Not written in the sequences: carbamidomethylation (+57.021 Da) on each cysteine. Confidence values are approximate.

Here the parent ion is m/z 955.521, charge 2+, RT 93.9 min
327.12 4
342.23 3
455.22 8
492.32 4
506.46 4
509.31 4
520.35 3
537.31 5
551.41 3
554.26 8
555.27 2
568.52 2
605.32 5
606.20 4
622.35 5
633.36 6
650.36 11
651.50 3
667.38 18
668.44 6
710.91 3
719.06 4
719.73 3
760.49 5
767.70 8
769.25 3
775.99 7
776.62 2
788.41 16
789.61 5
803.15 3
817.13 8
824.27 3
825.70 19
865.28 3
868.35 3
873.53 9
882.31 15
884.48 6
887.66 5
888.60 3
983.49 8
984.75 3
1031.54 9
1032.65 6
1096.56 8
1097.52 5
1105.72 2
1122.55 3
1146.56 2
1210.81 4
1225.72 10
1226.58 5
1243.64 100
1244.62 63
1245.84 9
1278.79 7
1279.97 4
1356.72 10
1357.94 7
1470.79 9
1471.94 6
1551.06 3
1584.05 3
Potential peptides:
- IVNLNLPDGSVRSGQVLE (almost certain, 99%)
Modified residues: none
Intensity explained: 66%
Bonds covered: 10 of 17
Protein: V-type proton ATPase subunit B (vma2, P31411)
Residues: 48-65
Organism: Schizosaccharomyces pombe
Precursor neutral mass: 1909.027 Da
Assignments:
b3 327.12
y3-H2O 342.23
b5-NH3 537.31
b5 554.26
b5 13C 555.27
y12++ 622.35
b6-NH3 650.36
b6-NH3 13C 651.50
b6 667.38
b6 13C 668.44
y7 788.41
b16++ 825.70
b17++ 882.31
y10 1031.54
y10 13C 1032.65
b11-NH3 1105.72
b11 1122.55
y11 1146.56
y12-H2O 1225.72
y12 1243.64
y12 13C 1244.62
b12 1278.79
b12 13C 1279.97
y13 1356.72
y14 1470.79
y14 13C 1471.94

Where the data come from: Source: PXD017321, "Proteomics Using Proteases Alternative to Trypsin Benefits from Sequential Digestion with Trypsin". Source organism: Schizosaccharomyces pombe OY26. Conditions of this sample: strain: oy26; material: whole cell lysate; extract: in-gel digest with GluC. Digestion protease: Glu-C. Spectra from LTQ Orbitrap Elite, fragmentation method CID. Fragments were measured at unit resolution, so match them within 0.5 m/z.